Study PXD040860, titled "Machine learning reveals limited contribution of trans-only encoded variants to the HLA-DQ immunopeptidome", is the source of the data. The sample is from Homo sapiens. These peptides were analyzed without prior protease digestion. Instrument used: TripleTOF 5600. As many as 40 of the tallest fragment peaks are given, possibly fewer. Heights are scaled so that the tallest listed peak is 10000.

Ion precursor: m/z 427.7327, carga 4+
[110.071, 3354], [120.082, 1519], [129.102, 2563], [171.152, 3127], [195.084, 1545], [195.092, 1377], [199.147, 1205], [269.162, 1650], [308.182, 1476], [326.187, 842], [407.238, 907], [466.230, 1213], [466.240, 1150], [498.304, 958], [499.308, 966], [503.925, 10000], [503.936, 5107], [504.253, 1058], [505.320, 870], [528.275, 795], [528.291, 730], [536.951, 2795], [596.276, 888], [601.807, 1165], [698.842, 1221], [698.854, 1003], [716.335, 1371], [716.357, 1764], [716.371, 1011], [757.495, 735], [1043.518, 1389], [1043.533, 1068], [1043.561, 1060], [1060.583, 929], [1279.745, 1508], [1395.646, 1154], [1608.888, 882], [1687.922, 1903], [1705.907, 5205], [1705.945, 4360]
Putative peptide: VVIGHVDSGKSTTTGHL [99%]
Modified residues: none | Formula: C73H122N22O25 | Theoretical neutral mass: 1706.8951 Da | Precursor error: +3.8 ppm | Backbone bonds with an ion: 8 of 16 | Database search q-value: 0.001 | Order not shown by the fragments: G4-H5, V6-K10, S11-T12, H16-L17
Interpreted peaks:
- y2, 269.162
- y3, 326.187
- y5, 528.275
- y7, 716.357
- y12++, 601.807
- y14++, 698.842
- y14+++, 466.230
- y15+++, 503.925
- y16, 1608.888
- y16+++, 536.951
- b2, 199.147
- a2, 171.152
- internal GH, 195.092
- internal VIGH, 407.238
- immonium H, 110.071
- y15+++ iso1, 504.253